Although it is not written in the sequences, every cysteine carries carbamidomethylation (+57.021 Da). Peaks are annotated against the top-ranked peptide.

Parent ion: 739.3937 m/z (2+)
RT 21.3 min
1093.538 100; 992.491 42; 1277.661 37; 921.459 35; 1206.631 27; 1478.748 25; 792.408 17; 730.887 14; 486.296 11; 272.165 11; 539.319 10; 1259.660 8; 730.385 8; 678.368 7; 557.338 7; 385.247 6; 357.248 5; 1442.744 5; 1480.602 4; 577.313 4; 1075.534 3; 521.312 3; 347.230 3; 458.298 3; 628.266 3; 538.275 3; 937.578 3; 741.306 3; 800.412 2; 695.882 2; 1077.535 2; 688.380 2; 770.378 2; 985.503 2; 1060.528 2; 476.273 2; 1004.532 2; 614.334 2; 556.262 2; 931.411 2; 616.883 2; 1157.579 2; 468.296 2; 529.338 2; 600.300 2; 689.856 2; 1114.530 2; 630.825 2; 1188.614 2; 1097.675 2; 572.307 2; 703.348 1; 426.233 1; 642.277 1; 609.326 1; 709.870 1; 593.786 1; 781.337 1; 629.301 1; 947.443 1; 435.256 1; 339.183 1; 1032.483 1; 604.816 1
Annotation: 347.230 (y3); 476.273 (y4); 577.313 (y5); 678.368 (y6); 792.408 (y7); 921.459 (y8); 992.491 (y9); 1093.538 (y10); 1206.631 (y11); 1277.661 (y12); 695.882 (y13(2+)); 272.165 (b3); 385.247 (b4); 486.296 (b5); 557.338 (b6); 800.412 (b8); 1075.534 (y10-18); 538.275 (y10-18(2+)); 1188.614 (y11-18); 1259.660 (y12-18); 630.825 (y12-17(2+)); 539.319 (b6-18); 985.503 (b10-17); 1114.530 (b11-17); 357.248 (a4); 458.298 (a5); 529.338 (a6); 730.385 (p-18(2+)); 730.887 (p-17(2+))
Peptide call: SIAITAENTTESIK
Reliability: 99%
PTMs: none; Calculated mass: 1476.7672 Da; Matched intensity: 81%; Bonds covered: 11 of 13; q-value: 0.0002; Stretches of unproven order: S12-K14

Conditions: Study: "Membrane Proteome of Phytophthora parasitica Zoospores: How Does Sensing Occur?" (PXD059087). The sample was prepared from Phytophthora nicotianae. Recorded for this sample: material: zoospore flagella membrane fraction; time: zoospore stage; medium: V8 liquid medium, then 2% water agar for 7 days, zoospores released in water; extract: membrane-enriched (Mem-PER), SDS-PAGE gel band in-gel tryptic digest. Enzyme: trypsin. Spectra were acquired on timsTOF Pro.